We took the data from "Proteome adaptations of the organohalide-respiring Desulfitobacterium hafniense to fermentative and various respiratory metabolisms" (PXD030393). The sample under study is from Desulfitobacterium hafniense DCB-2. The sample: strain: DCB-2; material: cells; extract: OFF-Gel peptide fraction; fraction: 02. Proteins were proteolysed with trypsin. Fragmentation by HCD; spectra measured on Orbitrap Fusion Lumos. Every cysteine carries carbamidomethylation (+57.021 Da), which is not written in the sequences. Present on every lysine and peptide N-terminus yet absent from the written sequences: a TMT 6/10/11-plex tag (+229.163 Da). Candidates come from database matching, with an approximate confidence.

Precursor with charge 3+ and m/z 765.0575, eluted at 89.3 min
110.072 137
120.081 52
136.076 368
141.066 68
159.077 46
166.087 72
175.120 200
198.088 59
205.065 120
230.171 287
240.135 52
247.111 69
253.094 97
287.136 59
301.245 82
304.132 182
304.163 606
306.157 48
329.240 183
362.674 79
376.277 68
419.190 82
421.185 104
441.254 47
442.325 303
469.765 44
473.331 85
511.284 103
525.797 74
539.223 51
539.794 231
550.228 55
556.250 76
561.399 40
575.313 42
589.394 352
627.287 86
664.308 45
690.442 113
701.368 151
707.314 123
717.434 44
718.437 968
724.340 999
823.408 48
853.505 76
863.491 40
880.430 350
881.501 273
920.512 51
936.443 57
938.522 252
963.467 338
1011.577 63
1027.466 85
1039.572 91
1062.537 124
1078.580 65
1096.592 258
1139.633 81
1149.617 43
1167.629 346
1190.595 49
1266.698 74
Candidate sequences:
1. VLFEYGTGAVM(ox)GVPAHDER (99%)
Calculated monoisotopic mass: 2292.1412 Da
Neutral mass: 2292.151 Da
Fragment matches: 110.07 -> imm. H | 120.08 -> imm. F | 136.08 -> imm. Y | 141.07 -> int GT-H2O | 159.08 -> int GT | 175.12 -> y(1) | 205.07 -> int M(ox)G | 230.17 -> intact tag | 247.11 -> int VM(ox) | 253.09 -> int HD | 287.14 -> y(2)-NH3 | 301.25 -> a(1) | 304.13 -> int VM(ox)G | 304.16 -> y(2) | 306.16 -> int PAH | 329.24 -> b(1) | 362.67 -> y(6)^2+ | 419.19 -> y(3) | 421.19 -> int PAHD | 442.33 -> b(2) | 539.22 -> y(4)-NH3 | 550.23 -> int PAHDE | 556.25 -> y(4) | 561.40 -> a(3) | 589.39 -> b(3) | 627.29 -> y(5) | 690.44 -> a(4) | 707.31 -> y(6)-NH3 | 718.44 -> b(4) | 724.34 -> y(6) | 823.41 -> y(7) | 853.51 -> a(5) | 863.49 -> b(5)-H2O | 880.43 -> y(8) | 881.50 -> b(5) | 920.51 -> b(6)-H2O | 938.52 -> b(6) | 963.47 -> y(9)-CH4SO | 1011.58 -> a(7) | 1027.47 -> y(9) | 1039.57 -> b(7) | 1062.54 -> y(10)-CH4SO | 1078.58 -> b(8)-H2O | 1096.59 -> b(8) | 1139.63 -> a(9) | 1149.62 -> b(9)-H2O | 1167.63 -> b(9) | 1190.60 -> y(12)-CH4SO | 1266.70 -> b(10)